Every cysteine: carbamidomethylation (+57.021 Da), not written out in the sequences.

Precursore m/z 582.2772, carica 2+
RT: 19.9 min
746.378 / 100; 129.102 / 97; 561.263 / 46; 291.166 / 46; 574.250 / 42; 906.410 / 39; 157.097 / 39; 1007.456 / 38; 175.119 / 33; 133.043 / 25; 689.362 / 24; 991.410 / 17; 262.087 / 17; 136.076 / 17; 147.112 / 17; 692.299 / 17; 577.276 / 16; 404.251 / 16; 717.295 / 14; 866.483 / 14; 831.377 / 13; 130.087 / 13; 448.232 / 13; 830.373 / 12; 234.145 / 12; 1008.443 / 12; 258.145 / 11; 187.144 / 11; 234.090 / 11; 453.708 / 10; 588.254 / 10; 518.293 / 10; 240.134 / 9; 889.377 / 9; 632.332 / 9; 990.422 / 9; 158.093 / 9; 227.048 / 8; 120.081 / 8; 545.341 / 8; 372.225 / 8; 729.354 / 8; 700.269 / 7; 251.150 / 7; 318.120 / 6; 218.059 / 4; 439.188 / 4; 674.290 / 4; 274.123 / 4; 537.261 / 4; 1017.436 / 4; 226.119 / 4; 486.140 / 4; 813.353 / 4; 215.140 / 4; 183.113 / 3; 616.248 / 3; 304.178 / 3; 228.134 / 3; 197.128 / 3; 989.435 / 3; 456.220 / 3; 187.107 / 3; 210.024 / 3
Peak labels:
147.112 y1
234.145 y2
291.166 y3
404.251 y4
518.293 y5
632.332 y6
689.362 y7
746.378 y8
906.410 y9
453.708 y9²⁺
1007.456 y10
157.097 b1
258.145 b2
1017.436 b10
130.087 y1-NH3
729.354 y8-NH3
889.377 y9-NH3
990.422 y10-NH3
240.134 b2-H2O
129.102 a1
218.059 int CG
228.134 int NI
234.090 int TC-CO
262.087 int TC
133.043 immonium C(cam)
Peptide: [+43.0058]-ITCGGNNIGSK (0.85)
Modifications: carbamylation on the N-terminus
Elemental formula: C45H78N16O18S
Monoisotopic mass: 1162.5401 Da
Precursor error: -0.2 ppm
Bond coverage: 10 of 10
Stretches of unproven order: none

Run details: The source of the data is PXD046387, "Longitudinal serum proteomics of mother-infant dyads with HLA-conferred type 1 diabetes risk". Species of origin: Homo sapiens. Protease: trypsin. Acquired on Q Exactive HF with HCD.